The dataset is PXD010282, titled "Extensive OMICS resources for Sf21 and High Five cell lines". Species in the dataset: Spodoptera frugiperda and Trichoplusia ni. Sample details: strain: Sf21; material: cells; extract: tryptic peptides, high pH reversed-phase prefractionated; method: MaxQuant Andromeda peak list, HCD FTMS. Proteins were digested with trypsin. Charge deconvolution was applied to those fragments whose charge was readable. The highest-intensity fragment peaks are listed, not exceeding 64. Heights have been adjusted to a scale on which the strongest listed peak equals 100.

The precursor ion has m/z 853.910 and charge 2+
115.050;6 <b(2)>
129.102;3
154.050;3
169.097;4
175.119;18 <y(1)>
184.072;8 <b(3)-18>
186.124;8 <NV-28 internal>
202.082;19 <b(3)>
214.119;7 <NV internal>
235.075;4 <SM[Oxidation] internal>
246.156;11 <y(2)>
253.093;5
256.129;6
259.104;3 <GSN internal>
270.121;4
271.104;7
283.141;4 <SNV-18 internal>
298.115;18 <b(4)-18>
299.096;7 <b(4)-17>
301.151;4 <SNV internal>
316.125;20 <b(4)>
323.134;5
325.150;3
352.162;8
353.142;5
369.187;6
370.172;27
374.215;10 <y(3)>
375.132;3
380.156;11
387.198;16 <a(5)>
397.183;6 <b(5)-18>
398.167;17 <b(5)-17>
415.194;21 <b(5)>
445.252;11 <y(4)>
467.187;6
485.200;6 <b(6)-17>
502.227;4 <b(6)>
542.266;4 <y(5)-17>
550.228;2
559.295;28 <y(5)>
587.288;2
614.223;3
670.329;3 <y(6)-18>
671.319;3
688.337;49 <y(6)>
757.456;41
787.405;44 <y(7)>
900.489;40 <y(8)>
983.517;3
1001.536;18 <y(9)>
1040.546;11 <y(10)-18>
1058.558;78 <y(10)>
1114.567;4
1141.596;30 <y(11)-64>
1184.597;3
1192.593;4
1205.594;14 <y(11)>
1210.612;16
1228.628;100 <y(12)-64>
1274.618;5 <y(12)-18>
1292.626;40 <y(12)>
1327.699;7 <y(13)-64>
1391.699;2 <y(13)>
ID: GGSNVSM[Oxidation]GTLVENAQAR
P(correct): 99%
Species: Spodoptera frugiperda
Residues the ladder does not order: none